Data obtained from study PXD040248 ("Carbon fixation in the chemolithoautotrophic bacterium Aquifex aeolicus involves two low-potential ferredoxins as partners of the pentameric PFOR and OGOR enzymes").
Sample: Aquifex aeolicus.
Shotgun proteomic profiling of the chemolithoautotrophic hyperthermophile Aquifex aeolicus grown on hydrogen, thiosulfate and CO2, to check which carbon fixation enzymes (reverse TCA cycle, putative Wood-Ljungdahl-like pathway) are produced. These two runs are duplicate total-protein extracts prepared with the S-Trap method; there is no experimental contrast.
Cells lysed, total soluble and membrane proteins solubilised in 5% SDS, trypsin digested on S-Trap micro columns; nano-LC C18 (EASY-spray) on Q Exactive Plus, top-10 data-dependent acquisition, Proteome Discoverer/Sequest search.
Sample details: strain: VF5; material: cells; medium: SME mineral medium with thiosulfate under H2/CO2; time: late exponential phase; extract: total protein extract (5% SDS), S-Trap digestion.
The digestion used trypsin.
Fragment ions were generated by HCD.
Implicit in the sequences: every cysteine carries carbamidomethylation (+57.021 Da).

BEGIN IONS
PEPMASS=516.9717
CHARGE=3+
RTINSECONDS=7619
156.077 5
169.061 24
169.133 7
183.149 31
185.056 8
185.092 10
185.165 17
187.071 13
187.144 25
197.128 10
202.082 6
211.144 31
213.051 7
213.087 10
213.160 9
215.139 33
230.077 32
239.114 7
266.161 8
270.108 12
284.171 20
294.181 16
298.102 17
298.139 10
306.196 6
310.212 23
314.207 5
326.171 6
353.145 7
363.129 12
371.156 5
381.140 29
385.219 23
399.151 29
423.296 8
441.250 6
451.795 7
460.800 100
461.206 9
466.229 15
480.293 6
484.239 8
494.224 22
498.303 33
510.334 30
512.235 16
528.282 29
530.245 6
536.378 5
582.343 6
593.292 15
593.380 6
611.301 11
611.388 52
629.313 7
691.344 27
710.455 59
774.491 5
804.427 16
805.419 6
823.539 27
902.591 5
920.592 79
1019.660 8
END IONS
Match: EGETIVPLVILTHK
Match probability: 0.99
Calculated mass: 1547.8923 Da
Precursor error: +0.6 ppm
Backbone bonds with an ion: 9 of 13
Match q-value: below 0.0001
Source protein: Homoserine dehydrogenase (thrA, O67677)
Position in protein: 389-402
Species: Aquifex aeolicus
Measured neutral mass: 1547.893 Da
Order not fixed by the main ion series: E1-G2, E3-I5, H13-K14
Interpreted peaks: 169.061 -> b2-H2O; 169.133 -> int. VP-CO; 183.149 -> int. PL-CO; 185.165 -> int. IV-CO; 187.071 -> b2; 187.144 -> int. TI-CO; 197.128 -> int. VP; 211.144 -> int. PL; 213.160 -> int. IV; 215.139 -> int. TI; 239.114 -> int. TH; 266.161 -> y2-H2O; 284.171 -> y2; 298.102 -> b3-H2O; 306.196 -> y5 2+; 310.212 -> int. IVP; 314.207 -> int. TIV; 385.219 -> y3; 399.151 -> b4-H2O; 423.296 -> int. IVPL; 451.795 -> y8-H2O 2+; 460.800 -> y8 2+; 480.293 -> y4-H2O; 498.303 -> y4; 510.334 -> y9 2+; 512.235 -> b5-H2O; 530.245 -> b5; 536.378 -> int. PLVIL; 593.380 -> y5-H2O; 611.301 -> b6-H2O; 611.388 -> y5; 629.313 -> b6; 710.455 -> y6; 823.539 -> y7; 920.592 -> y8; 1019.660 -> y9